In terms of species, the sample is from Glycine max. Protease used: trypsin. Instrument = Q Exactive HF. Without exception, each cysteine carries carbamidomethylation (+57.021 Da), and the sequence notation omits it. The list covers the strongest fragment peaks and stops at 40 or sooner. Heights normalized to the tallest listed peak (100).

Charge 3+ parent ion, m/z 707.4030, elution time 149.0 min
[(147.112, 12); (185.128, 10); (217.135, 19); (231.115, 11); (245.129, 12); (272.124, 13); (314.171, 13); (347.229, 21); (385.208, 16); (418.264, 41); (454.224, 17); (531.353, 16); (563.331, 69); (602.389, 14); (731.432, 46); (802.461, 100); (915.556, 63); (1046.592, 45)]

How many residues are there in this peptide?
20 amino acid residues.

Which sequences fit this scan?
{"KPLSHPPFAVMIAEAIASLK": 0.99}

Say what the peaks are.
y8 802.461, b5 563.331, y9 915.556, y7 731.432, y10 1046.592, y4 418.264, y3 347.229, internal-PF-CO 217.135, internal-IAEA 385.208, y5 531.353, y6 602.389, internal-AEA 272.124, internal-IAE 314.171, internal-PF 245.129, y1 147.112, internal-VM 231.115, internal-IA 185.128

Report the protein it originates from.
H15 domain-containing protein (LOC100785055, I1LBM9), residues 17 to 36 (not unique: other genes encoding it, 1).

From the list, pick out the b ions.
b5.

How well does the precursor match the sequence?
+0.4 ppm, based on a calculated m/z of 707.4027.